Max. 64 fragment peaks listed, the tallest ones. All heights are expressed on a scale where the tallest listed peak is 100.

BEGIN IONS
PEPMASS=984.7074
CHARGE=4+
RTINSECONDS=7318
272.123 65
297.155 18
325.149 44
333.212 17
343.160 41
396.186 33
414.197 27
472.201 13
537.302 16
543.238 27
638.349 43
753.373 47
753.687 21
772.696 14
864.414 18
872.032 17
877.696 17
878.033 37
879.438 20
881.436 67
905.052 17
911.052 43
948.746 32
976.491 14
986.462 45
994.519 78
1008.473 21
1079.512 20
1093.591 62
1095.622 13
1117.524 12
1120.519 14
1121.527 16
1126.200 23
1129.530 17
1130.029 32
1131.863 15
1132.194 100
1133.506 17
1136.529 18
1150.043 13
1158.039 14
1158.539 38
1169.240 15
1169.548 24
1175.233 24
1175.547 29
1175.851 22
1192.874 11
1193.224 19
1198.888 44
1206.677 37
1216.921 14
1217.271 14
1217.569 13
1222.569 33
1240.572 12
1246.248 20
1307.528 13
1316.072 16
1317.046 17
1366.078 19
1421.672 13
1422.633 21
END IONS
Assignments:
272.123	b3
325.149	b4-18
333.212	y3
343.160	b4
396.186	b5-18
414.197	b5
537.302	y5
543.238	b6
638.349	y6
753.373	y7
864.414	y8-17
881.436	y8
986.462	y18-17^2
994.519	y9
1093.591	y10
1120.519	y21-18^2
1129.530	y21^2
1130.029	y21^2 M+1
1131.863	y32^3
1136.529	b11
1158.039	y22^2
1158.539	y22^2 M+1
1175.547	b12-18
1206.677	y11
1307.528	b26-17^2
1421.672	b14
ID: EAAAAEPPRENGLDEAGPGDETTGQEVIVIQDTGFSVK, carrying a calcium ion in place of two protons (+37.947 Da) at an undetermined site
Confidence: low, 40%
Close rivals: none close
Observed mass: 3934.800 Da

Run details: Species in the dataset: Homo sapiens and Mus musculus. enzyme=trypsin. What were the spectra measured on? Q Exactive.